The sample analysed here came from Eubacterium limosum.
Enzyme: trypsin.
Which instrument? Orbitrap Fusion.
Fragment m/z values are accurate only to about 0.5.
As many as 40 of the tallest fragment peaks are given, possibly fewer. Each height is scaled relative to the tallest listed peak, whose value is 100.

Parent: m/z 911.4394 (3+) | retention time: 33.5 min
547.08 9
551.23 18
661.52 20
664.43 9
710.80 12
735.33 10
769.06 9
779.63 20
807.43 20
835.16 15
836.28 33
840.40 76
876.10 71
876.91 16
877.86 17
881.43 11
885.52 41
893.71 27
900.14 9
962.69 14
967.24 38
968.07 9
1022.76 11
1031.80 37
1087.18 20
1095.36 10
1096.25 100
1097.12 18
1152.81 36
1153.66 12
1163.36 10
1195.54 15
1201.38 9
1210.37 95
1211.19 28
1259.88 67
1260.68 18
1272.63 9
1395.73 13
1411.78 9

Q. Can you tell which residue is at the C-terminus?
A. That is lysine (K).

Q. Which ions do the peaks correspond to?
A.
m/z 547.08: y10^2
m/z 661.52: y12^2
m/z 710.80: y13^2
m/z 769.06: y20^3
m/z 779.63: y14^2
m/z 807.43: y21^3
m/z 836.28: y15^2
m/z 840.40: y22^3
m/z 876.10: b15-H2O^2
m/z 893.71: y16^2
m/z 967.24: y17^2
m/z 1031.80: y18^2
m/z 1087.18: y19-H2O^2
m/z 1096.25: y19^2
m/z 1152.81: y20^2
m/z 1210.37: y21^2
m/z 1259.88: y22^2
m/z 1411.78: b12

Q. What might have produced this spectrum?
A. DVVDLEEFDLHVNDKEFAEAAAQK
Estimated confidence: 0.99

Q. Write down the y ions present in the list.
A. y10, y12, y13, y14, y15, y16, y17, y18, y19, y20, y21 and y22.

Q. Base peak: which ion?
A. Peak m/z 1096.25 -> y19^2: the last 19 residues (EEFDLHVNDKEFAEAAAQK), charge 2+.

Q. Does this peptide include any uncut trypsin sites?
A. 1 in total, after K15.

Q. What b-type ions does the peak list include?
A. b12.